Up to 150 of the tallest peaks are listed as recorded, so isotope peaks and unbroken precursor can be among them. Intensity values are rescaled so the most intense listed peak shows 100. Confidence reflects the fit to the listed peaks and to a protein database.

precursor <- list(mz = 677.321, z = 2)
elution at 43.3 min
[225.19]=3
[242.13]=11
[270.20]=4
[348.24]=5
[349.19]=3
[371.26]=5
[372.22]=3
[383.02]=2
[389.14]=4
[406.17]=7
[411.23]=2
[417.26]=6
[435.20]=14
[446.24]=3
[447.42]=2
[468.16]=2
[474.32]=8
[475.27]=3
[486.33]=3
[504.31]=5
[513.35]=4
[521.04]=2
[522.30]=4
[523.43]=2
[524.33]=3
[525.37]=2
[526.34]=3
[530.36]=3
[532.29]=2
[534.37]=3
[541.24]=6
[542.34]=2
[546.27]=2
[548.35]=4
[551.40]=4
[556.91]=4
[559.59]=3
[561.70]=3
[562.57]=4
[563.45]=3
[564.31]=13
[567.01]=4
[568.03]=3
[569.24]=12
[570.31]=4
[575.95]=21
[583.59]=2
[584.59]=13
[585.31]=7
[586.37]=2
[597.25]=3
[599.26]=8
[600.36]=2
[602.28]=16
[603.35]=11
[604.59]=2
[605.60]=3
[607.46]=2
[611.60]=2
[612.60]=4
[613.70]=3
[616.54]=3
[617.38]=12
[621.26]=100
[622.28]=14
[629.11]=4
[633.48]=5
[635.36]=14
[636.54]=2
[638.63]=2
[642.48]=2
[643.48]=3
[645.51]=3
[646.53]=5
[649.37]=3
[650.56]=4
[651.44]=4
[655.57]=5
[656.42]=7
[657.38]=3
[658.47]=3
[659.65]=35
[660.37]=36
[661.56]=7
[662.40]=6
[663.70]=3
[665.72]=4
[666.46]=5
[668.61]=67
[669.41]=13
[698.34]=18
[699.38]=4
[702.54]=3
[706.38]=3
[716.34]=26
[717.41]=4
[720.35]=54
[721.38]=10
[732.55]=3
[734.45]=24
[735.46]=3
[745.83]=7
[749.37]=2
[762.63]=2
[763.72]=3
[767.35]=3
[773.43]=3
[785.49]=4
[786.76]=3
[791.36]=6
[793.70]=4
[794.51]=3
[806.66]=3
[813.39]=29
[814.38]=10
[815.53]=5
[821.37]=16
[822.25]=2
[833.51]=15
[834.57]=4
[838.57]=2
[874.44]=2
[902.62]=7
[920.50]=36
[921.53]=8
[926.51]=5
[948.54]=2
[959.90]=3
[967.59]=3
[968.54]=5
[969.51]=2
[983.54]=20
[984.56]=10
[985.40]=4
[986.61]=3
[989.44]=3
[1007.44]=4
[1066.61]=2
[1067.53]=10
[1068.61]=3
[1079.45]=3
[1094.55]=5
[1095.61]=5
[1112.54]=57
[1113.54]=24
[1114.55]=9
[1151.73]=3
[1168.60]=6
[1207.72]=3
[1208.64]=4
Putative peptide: LQEGIDEYMQK
Match confidence: 0.99
Other candidates: none
Chemical formula: C58H92N14O21S | Monoisotopic mass: 1352.6282 Da | Protein: PD-(D/E)XK nuclease superfamily protein (SAMN02745229_03980, A0A1M6FWF0) | Position in protein: 495-505 | Observed mass: 1352.627 Da | Order not shown by the fragments: Q10-K11
Annotation:
406.17  y(3) +MQK
569.24  y(4) +Y
698.34  y(5) +E
813.39  y(6) +D
926.51  y(7) +I
983.54  y(8) +G
1112.54  y(9) +E
621.26  y(10)^2 +Q
242.13  b(2) +LQ
371.26  b(3) +E
541.24  b(5) +GI
656.42  b(6) +D
785.49  b(7) +E
948.54  b(8) +Y
1079.45  b(9) +M
1094.55  y(9)-18
225.19  b(2)-17
411.23  b(4)-17
524.33  b(5)-17
767.35  b(7)-18
920.50  a(8)
668.61  p-18^2
542.34  b(5) iso1
570.31  y(4) iso1
657.38  b(6) iso1
699.38  y(5) iso1
814.38  y(6) iso1
984.56  y(8) iso1
1113.54  y(9) iso1

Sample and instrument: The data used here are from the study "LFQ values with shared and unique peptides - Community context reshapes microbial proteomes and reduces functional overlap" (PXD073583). Cell pellets sonicated, proteins separated by SDS-PAGE with in-gel digestion, or S-Trap plus basic pH reversed-phase fractionation for pairwise pellets; supernatants enriched with StrataClean beads then gel. C18 nanoLC, CID data-dependent MS/MS on LTQ Orbitrap, Velos Pro or Elite. The sample: medium: YCFA medium. The protease here was trypsin. Fragmentation: CID. Fragments were measured at unit resolution, so match them within 0.5 m/z.